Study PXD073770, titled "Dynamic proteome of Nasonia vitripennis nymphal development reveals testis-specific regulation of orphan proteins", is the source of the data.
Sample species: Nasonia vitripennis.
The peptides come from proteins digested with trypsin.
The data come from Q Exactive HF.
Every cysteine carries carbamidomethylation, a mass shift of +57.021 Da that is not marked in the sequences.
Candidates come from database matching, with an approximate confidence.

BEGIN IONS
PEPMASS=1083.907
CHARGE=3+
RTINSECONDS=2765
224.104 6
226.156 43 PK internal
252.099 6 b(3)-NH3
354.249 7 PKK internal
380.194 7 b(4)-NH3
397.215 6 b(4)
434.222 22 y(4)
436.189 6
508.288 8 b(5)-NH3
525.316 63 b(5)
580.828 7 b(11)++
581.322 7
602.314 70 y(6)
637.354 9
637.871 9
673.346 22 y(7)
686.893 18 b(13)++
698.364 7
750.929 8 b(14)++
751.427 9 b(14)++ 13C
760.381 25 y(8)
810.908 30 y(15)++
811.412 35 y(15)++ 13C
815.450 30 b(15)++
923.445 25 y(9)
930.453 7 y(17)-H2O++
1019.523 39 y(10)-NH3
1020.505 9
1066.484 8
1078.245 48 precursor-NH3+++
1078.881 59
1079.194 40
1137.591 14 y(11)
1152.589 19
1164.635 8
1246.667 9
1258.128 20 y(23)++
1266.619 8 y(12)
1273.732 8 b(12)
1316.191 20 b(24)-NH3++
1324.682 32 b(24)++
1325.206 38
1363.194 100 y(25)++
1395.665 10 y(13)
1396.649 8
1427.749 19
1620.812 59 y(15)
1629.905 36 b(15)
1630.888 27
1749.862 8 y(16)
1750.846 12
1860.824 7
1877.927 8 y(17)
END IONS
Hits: {"NGPKKPLPDNVIVQEPKEETLYSAPASEAK": "near certain, 99%"}
Chemical formula: C144H233N37O48
Intensity explained: 74%
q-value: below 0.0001
Source protein: 40S ribosomal protein S3 (100114225, A0A7M7GAL4)
Protein positions: 199-228
Taxon: Nasonia vitripennis
Order not fixed by the main ion series: N1-K4, P6-L7, P8-V11, P16-K17, T20-L21, P25-A26, S27-K30